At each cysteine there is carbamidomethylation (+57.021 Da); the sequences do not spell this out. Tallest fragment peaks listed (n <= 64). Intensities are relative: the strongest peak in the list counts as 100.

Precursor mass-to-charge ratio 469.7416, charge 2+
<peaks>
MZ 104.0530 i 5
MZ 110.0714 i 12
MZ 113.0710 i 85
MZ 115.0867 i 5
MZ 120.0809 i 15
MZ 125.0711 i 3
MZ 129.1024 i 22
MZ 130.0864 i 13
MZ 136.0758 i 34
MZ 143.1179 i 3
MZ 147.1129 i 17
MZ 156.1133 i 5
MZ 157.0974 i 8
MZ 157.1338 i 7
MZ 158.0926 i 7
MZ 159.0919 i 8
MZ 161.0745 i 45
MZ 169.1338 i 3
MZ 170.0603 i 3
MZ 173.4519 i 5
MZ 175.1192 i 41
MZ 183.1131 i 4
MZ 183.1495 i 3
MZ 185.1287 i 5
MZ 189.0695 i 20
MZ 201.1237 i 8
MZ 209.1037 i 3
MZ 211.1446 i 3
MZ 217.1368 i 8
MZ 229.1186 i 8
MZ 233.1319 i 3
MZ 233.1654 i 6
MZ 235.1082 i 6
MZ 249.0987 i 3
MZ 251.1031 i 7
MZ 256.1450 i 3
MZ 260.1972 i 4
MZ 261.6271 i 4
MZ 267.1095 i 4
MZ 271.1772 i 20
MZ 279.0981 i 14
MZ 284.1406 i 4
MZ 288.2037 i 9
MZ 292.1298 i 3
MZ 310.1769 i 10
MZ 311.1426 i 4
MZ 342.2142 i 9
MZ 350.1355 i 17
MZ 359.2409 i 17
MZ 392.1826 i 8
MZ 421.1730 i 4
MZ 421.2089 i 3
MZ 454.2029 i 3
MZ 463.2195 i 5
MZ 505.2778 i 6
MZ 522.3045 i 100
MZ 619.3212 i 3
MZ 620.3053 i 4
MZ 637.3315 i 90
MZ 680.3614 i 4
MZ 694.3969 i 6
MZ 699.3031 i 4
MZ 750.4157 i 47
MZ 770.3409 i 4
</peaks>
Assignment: GMIDYAIR
Probability: 0.99
Formula: C41H67N11O12S
Precursor error: -0.5 ppm
Intensity explained: 64%
Bond coverage: 6 of 7
Organism: Fusobacterium nucleatum
Stretches of unproven order: G1-M2
Explained peaks: 104.0530 -> immonium M, 136.0758 -> immonium Y, 157.1338 -> int. AI-CO, 158.0926 -> y1-NH3+, 161.0745 -> a2+, 175.1192 -> y1+, 185.1287 -> int. AI, 189.0695 -> b2+, 201.1237 -> int. ID-CO, 229.1186 -> int. ID, 235.1082 -> int. YA, 251.1031 -> int. DY-CO, 271.1772 -> y2-NH3+, 279.0981 -> int. DY, 284.1406 -> b3-H2O+, 288.2037 -> y2+, 342.2142 -> y3-NH3+, 350.1355 -> int. DYA, 359.2409 -> y3+, 392.1826 -> int. IDY, 463.2195 -> int. IDYA, 505.2778 -> y4-NH3+, 522.3045 -> y4+, 619.3212 -> y5-H2O+, 620.3053 -> y5-NH3+, 637.3315 -> y5+, 750.4157 -> y6+

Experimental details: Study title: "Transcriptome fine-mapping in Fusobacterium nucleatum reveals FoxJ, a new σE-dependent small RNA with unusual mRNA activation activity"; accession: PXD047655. The sample derives from Fusobacterium nucleatum subsp. nucleatum ATCC 23726. Recorded for this sample: strain: ATCC 23726; material: cells; genome: NZ_CP028109.1. Protease: trypsin. Tandem mass spectra were obtained on Orbitrap Fusion by means of HCD fragmentation.